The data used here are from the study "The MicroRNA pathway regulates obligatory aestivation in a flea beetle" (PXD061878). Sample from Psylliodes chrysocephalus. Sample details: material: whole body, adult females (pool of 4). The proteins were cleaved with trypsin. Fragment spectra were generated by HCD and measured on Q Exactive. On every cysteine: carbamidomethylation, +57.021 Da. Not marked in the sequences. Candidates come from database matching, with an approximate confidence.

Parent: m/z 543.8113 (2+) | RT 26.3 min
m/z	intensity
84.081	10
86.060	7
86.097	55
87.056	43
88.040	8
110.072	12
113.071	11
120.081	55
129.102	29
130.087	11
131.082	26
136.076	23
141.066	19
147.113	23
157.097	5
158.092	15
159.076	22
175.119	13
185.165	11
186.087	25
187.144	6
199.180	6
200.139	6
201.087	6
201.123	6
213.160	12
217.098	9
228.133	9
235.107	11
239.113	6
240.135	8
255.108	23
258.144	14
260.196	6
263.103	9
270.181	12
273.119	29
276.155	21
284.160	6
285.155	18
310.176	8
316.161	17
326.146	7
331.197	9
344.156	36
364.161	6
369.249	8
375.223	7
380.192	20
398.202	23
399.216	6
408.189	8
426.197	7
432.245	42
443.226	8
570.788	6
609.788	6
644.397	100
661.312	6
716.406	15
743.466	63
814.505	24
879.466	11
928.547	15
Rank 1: GTNAVVLGVEK (high)
PTMs: none
Formula: C47H83N13O16
Backbone bonds with an ion: 8 of 10
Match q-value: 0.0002
Precursor neutral mass: 1085.608 Da
Residues whose order the peaks leave open: G1-T2, V6-L7
Marked peaks: K-NH3 immonium 84.081, L/I immonium 86.097, N immonium 87.056, y1-H2O 129.102, y1-NH3 130.087, a2 131.082, b2-H2O 141.066, y1 147.113, internal-GV 157.097, internal-NA-CO 158.092, b2 159.076, internal-VL-CO 185.165, internal-NA 186.087, internal-VL 213.160, b3-H2O 255.108, y2-H2O 258.144, internal-AVV 270.181, b3 273.119, y2 276.155, internal-NAV 285.155, a4 316.161, b4-H2O 326.146, b4 344.156, internal-VVLG 369.249, y3 375.223, b5-NH3 426.197, y4 432.245, b5 443.226, y6 644.397, y7 743.466, y8 814.505, y9 928.547